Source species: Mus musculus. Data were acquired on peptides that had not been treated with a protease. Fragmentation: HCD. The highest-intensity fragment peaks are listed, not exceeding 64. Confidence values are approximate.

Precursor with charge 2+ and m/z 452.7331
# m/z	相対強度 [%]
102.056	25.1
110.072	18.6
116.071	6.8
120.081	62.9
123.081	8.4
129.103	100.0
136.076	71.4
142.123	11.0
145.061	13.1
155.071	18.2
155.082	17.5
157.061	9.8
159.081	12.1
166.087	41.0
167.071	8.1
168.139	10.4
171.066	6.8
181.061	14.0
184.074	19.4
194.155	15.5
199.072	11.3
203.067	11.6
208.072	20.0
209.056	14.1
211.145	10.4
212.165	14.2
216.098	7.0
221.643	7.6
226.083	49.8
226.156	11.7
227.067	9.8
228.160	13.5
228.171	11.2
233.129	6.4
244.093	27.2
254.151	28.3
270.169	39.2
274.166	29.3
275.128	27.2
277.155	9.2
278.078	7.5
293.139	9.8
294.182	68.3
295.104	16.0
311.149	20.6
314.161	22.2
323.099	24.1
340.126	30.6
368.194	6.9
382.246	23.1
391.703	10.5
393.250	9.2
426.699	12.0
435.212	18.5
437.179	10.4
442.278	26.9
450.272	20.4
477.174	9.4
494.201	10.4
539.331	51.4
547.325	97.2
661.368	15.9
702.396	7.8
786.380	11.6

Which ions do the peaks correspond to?
547.33 -> y5, 294.18 -> y2, 120.08 -> imm(F), 226.08 -> b2-H2O, 166.09 -> y1, 340.13 -> b3-H2O, 274.17 -> y5 2+, 254.15 -> internal PGV, 244.09 -> b2, 102.06 -> a1, 382.25 -> internal PGVK, 450.27 -> y4, 661.37 -> y6, 494.20 -> b5-H2O, 437.18 -> b4-H2O, 227.07 -> b2-NH3, 277.16 -> y2-NH3, 393.25 -> y3, 216.10 -> a2, 368.19 -> internal NPGV

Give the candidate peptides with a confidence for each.
ENNPGVKF, probability 0.99

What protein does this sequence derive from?
Hepatoma-derived growth factor-related protein 3 (Hdgfl3, Q9JMG7), residues 89 to 96.

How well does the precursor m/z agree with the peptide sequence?
The m/z should be 452.7298 in theory, so the error is +7.3 ppm.